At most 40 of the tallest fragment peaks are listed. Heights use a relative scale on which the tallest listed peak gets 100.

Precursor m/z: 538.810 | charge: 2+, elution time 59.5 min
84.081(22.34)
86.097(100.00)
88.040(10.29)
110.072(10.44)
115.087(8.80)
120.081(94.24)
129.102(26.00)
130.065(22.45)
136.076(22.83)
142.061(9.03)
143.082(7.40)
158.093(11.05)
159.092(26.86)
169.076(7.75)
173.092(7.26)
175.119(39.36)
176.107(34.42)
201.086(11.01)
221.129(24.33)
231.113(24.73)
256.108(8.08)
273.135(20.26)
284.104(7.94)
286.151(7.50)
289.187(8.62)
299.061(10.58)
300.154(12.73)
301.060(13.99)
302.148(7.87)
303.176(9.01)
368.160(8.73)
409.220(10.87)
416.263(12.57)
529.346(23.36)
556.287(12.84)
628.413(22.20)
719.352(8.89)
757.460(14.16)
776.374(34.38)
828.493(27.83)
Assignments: 86.097 immonium L/I, 120.081 immonium F, 158.093 y1-17, 173.092 int. TA, 175.119 y1, 201.086 int. AE, 221.129 a2, 231.113 b2-18, 286.151 y3-17, 300.154 int. AEV, 302.148 b3-18, 303.176 y3, 416.263 y4, 529.346 y5, 628.413 y6, 757.460 y7, 828.493 y8
Peptide call: FTAEVIIAGR
Match confidence: high
Modifications: none
Molecular formula: C49H81N13O14
Theoretical neutral mass: 1075.6026 Da
Explained intensity: 56%
Bonds covered: 7 of 9
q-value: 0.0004
Protein: Ribonuclease 3 (rnc, N0BEH9)
Protein positions: 192-201
Residues the ladder does not order: F1-T2, A8-G9

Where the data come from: Source organism: Hyphomicrobium sp. MC8b. The sample: strain: MC8b; material: cells; medium: mineral minimal medium; time: exponential phase; genome: PRJEB40967. Digestion of the proteins employed trypsin. The instrument in this experiment was Q Exactive HF.